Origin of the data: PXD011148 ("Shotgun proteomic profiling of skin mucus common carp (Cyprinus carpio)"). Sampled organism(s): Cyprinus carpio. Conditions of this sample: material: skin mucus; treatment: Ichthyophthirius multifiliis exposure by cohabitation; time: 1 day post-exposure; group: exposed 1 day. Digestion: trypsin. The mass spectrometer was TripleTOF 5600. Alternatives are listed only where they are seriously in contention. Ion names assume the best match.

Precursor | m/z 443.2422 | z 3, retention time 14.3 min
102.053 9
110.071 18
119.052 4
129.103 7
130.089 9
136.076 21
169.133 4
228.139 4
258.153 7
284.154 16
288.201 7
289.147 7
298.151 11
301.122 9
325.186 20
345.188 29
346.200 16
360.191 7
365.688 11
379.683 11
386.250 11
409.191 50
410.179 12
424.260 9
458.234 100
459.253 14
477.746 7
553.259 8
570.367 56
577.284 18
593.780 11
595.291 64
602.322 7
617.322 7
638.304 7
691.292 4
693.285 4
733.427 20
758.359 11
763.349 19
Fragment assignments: 458.234 -> b4, 595.291 -> b5, 570.367 -> y5, 136.076 -> Y immonium, 733.427 -> y6, 325.186 -> int(PVQ), 110.071 -> H immonium, 577.284 -> b5-H2O, 298.151 -> b5^2+, 758.359 -> b6, 379.683 -> b6^2+, 477.746 -> b8^2+, 129.103 -> y1-H2O, 289.147 -> b5-H2O^2+, 360.191 -> int(YPV)
What it could be:
- RVSDHYPVQVK, highly likely
Modified residues: none
Chemical formula: C59H94N18O17
Calculated monoisotopic mass: 1326.7044 Da
Share of listed intensity explained: 57%
Measured neutral mass: 1326.705 Da